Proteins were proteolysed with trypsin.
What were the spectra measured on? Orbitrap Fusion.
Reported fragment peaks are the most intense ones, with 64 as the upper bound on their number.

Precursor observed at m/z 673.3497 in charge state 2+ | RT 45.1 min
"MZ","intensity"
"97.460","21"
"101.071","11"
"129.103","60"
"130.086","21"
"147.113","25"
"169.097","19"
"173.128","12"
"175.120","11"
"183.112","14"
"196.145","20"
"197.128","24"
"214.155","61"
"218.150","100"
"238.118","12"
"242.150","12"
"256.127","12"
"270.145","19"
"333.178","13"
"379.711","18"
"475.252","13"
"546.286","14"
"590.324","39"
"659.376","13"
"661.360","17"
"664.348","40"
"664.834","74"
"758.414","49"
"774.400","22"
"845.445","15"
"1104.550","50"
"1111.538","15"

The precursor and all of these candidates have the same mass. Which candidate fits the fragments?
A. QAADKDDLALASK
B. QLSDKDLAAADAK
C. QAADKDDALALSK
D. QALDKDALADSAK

B; QLSDKDLAAADAK.

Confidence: high
Identified fragments: a1 = 101.07; y1-H2O = 129.10; y1-NH3 = 130.09; y1 = 147.11; a2 = 214.16; y2 = 218.15; b2 = 242.15; y3 = 333.18; y5 = 475.25; y6 = 546.29; y7 = 659.38; parent-H2O^2 = 664.35; parent-NH3^2 = 664.83; y8 = 774.40; y11 = 1104.55; b11-NH3 = 1111.54